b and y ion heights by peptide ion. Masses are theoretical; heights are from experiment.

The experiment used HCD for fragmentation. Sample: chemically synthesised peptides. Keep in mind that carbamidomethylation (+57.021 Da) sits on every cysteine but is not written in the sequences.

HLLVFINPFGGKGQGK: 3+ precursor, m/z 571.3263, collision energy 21
147.113 3 y1
204.134 4 y2
251.150 51 b2
316.180 4 y7(2+)
362.231 5 b6(2+)
364.234 15 b3
419.253 4 b7(2+)
438.240 81 y9(2+)
463.303 14 b4
467.779 12 b8(2+)
495.262 22 y10(2+)
551.804 5 y11(2+)
574.331 9 y6
610.371 36 b5
625.338 21 y12(2+)
631.352 43 y7
674.872 35 y13(2+)
723.455 25 b6
731.414 100 y14(2+)
778.421 9 y8
787.956 23 y15(2+)
837.498 45 b7
875.473 39 y9
989.516 10 y10

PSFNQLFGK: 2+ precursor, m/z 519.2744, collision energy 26
147.113 37 y1
185.092 48 b2
204.134 50 y2
351.203 37 y3
470.748 13 y8(2+)
592.345 15 y5
687.346 22 b6
706.388 24 y6
834.414 16 b7
853.457 79 y7
940.489 100 y8

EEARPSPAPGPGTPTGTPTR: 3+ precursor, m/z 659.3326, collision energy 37
175.119 8 y1
259.092 1 b2
266.148 1 y5(2+)
276.167 1 y2
292.145 1 b5(2+)
330.130 1 b3
365.198 19 y7(2+)
373.219 13 y3
384.188 2 b7(2+)
415.722 3 y8(2+)
419.706 1 b8(2+)
474.267 3 y4
486.231 11 b4
492.759 8 y10(2+)
496.743 1 b10(2+)
521.270 2 y11(2+)
531.289 19 y5
545.270 1 b11(2+)
569.796 9 y12(2+)
573.781 1 b12(2+)
583.283 1 b5
624.304 2 b13(2+)
632.336 22 y6
670.315 10 b6
729.389 100 y7
767.368 2 b7
830.437 8 y8
838.405 61 b8
859.453 2 y18(2+)
887.458 12 y9
935.458 1 b9
984.511 13 y10
992.480 22 b10
1041.532 13 y11
1138.585 6 y12
1146.554 2 b12
1209.622 1 y13
1247.601 3 b13

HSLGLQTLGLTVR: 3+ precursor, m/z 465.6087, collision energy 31
175.119 44 y1
225.098 28 b2
244.663 5 y4(2+)
254.648 4 b5(2+)
274.187 12 y2
318.677 5 b6(2+)
338.182 15 b3
369.201 4 b7(2+)
375.235 66 y3
395.204 43 b4
454.253 13 b9(2+)
488.319 94 y4
508.288 100 b5
545.341 30 y5
636.346 20 b6
658.425 53 y6
737.394 2 b7
759.472 44 y7
907.500 5 b9

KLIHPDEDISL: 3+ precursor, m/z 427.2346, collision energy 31
110.071 26 imm(H)
132.102 85 y1
219.134 43 y2
352.708 7 b6(2+)
355.270 7 b3
417.229 9 b7(2+)
474.743 63 b8(2+)
492.329 61 b4
704.409 5 b6
833.452 6 b7
948.479 100 b8
1061.563 8 b9

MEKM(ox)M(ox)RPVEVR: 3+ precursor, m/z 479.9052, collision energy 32
175.119 23 y1
261.090 37 b2
274.187 100 y2
300.179 5 y5(2+)
378.230 10 y6(2+)
389.185 4 b3
403.230 5 y3
420.182 6 b6(2+)
451.747 19 y7(2+)
502.298 2 y4
518.243 3 b8(2+)
536.221 2 b4
582.764 10 b9(2+)
589.313 81 y9(2+)
599.351 34 y5
632.298 1 b10(2+)
653.834 73 y10(2+)

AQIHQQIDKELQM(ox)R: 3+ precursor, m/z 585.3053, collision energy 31
175.119 9 y1
200.103 100 b2
313.187 8 b3
322.154 5 y2
353.685 5 b6(2+)
410.721 20 y6(2+)
450.213 15 y3
467.741 3 b8(2+)
468.234 11 y7(2+)
524.776 5 y8(2+)
563.297 30 y4
578.305 11 b5
588.806 7 y9(2+)
596.309 16 b10(2+)
652.835 29 y10(2+)
692.340 34 y5
706.363 25 b6
716.881 2 b12(2+)
721.364 83 y11(2+)
777.906 71 y12(2+)
819.447 11 b7
820.435 16 y6
841.936 3 y13(2+)
934.474 19 b8
935.461 21 y7
1048.546 5 y8
1062.569 2 b9
1176.604 6 y9
1304.663 3 y10

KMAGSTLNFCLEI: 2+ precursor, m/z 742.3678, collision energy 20
132.102 10 y1
261.145 34 y2
331.180 5 b3
374.229 14 y3
475.233 5 b5
475.742 5 b9(2+)
534.259 16 y4
555.757 17 b10(2+)
612.299 32 b11(2+)
676.820 100 b12(2+)
681.328 7 y5
689.365 25 b7
795.371 14 y6
803.408 17 b8
950.476 30 b9
1110.507 38 b10
1223.591 57 b11
1224.593 40 y11
1352.634 15 b12

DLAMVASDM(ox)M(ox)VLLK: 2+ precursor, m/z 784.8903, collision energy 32
147.113 12 y1
229.118 55 b2
260.197 9 y2
300.155 100 b3
373.281 8 y3
431.196 23 b4
472.349 3 y4
484.743 1 y8(2+)
520.262 2 y9(2+)
530.264 7 b5
569.796 2 y10(2+)
601.301 2 b6
619.385 2 y5
766.420 5 y6
881.447 5 y7
968.479 18 y8
1039.516 32 y9
1138.585 13 y10
1269.625 3 y11
1340.662 2 y12

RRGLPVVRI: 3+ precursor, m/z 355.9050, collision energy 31
132.102 9 y1
157.108 30 b2(2+)
185.619 44 b3(2+)
242.161 29 b4(2+)
288.203 8 y2
290.688 30 b5(2+)
292.200 34 y5(2+)
313.210 4 b2
340.222 90 b6(2+)
387.271 67 y3
389.756 38 b7(2+)
486.340 76 y4
580.368 2 b5
583.393 100 y5
679.436 13 b6
696.477 6 y6
753.498 7 y7